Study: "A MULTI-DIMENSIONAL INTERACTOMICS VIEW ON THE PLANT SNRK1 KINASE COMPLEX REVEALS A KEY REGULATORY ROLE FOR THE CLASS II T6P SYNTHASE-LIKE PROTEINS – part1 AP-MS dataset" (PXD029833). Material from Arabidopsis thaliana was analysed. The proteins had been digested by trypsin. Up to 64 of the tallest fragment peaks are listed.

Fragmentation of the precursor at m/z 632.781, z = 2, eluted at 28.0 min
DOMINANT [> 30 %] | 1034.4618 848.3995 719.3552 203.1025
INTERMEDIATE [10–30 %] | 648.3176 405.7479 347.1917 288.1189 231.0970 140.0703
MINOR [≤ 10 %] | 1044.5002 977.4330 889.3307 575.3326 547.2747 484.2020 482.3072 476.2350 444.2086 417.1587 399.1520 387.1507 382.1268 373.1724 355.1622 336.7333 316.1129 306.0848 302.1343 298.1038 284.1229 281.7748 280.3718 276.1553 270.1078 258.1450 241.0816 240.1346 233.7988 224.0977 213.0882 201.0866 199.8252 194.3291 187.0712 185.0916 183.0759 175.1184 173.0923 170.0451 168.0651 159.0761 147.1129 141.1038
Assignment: TEGEEATAEAEK (prob. 99%)
Modified residues: none
Calculated mass: 1263.5467 Da
Intensity explained: 80%
Bond coverage: 10 of 11
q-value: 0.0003
Explained peaks:
1034.46  y10
203.10  a2
719.36  y7
848.40  y8
231.10  b2
648.32  y6
347.19  y3
288.12  b3
476.24  y4
187.07  int. EG
547.27  y5
977.43  y9
159.08  int. EG-28
270.11  b3-18
316.11  int. EGE
213.09  b2-18
258.15  y2-18
147.11  y1
399.15  b4-18
417.16  b4
276.16  y2
387.15  int. GEEA
298.10  int. EGE-18
201.09  int. EA
373.17  int. EATA
284.12  int. EAT-18
302.13  int. EAT
173.09  int. AT
183.08  int. EA-18